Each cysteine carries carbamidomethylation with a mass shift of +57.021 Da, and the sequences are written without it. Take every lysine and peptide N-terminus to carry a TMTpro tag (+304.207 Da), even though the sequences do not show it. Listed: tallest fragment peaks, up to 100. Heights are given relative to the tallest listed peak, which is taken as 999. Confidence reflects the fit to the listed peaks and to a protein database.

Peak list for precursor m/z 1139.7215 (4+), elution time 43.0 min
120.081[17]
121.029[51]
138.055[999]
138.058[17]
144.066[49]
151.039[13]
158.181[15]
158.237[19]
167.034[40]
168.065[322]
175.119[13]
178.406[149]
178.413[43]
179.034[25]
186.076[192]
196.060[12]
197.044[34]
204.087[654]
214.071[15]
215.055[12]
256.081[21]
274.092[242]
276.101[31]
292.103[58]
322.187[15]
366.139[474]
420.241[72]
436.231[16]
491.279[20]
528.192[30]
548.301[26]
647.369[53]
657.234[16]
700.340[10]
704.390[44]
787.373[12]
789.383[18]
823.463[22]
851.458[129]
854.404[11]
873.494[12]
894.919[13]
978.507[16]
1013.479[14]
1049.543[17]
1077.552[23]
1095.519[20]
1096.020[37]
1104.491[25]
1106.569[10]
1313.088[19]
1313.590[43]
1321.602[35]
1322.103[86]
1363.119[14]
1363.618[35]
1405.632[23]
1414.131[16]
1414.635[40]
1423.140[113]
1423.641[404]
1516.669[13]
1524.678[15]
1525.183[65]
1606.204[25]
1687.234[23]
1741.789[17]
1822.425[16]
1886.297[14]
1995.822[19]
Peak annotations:
175.119 → y1
322.187 → y2
436.231 → y3
700.340 → y5
787.373 → y6
1995.822 → y16
420.241 → b1
491.279 → b2
548.301 → b3
647.369 → b4
704.390 → b5
851.458 → b6
1077.552 → b8
1741.789 → b13
823.463 → a6
138.055 → HexNAc fragment oxonium
144.066 → HexNAc fragment oxonium
168.065 → HexNAc-2H2O oxonium
186.076 → HexNAc-H2O oxonium
204.087 → HexNAc oxonium
274.092 → NeuAc-H2O oxonium
292.103 → NeuAc oxonium
366.139 → HexHexNAc oxonium
528.192 → Hex2HexNAc oxonium
657.234 → HexHexNAcNeuAc oxonium
1321.602 → Y0^2
1423.140 → Y1^2
1524.678 → Y2^2
120.081 → imm F
1322.103 → Y0^2 M+1
Sequence: DAGVGFPEYQEEDN[Glycan:HexNAc4Hex5NeuAc1]STYNFR
Confidence in the match: very likely
Elemental formula: C183[13C]7H284N32[15N]2O94
Explained intensity: 72%
Cleavages seen: 13 of 19
Source protein: Cation-independent mannose-6-phosphate receptor (IGF2R, P11717)
Protein positions: 734-753
Organism: Homo sapiens

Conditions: The sample is from Homo sapiens. Sample details: strain: HCT116; material: cell lysate; extract: soluble fraction after 48-58 °C heat gradient; multiplexed treatments: water control, O-acetyl-ADP-ribose, ADP-ribose, nicotinamide, NAD, AMP (1 mM each). enzyme=trypsin. How were the spectra acquired? On Orbitrap Fusion Lumos, using HCD.